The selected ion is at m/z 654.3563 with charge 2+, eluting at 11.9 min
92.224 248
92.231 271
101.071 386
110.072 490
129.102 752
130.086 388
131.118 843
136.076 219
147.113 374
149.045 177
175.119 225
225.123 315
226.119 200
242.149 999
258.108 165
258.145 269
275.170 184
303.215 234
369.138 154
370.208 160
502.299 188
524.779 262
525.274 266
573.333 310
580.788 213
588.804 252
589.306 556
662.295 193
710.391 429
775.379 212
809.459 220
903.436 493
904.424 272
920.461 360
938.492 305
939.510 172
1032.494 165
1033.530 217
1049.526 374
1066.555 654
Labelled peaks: y1+ = 147.113, y2+ = 275.170, y4+ = 502.299, y5+ = 573.333, y6+ = 710.391, y7+ = 809.459, y8+ = 938.492, y9+ = 1066.555, b2+ = 242.149, b3+ = 370.208, b8+ = 920.461, b9+ = 1033.530, y1-H2O+ = 129.102, y1-NH3+ = 130.086, y2-NH3+ = 258.145, y9-NH3+ = 1049.526, y9-H2O++ = 524.779, y9-NH3++ = 525.274, y10-H2O++ = 588.804, y10-NH3++ = 589.306, b2-NH3+ = 225.123, b8-NH3+ = 903.436, internal QE = 258.108, imm(Q) = 101.071, imm(H) = 110.072
Peptide call: IQQEVHANLQK 99%
Modifications: none
Chemical formula: C56H94N18O18
Mass error: -1.0 ppm
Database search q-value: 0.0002
Order not fixed by the main ion series: I1-Q2

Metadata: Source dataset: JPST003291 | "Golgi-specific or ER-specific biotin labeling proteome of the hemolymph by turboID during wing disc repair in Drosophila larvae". Origin (species): Drosophila melanogaster. Recorded for this sample: material: larval hemolymph; genotype: fat body Mgat2-V5-TurboID (Golgi-targeted); treatment: wing disc ablation. For digestion, trypsin was used. These are HCD spectra acquired on Q Exactive.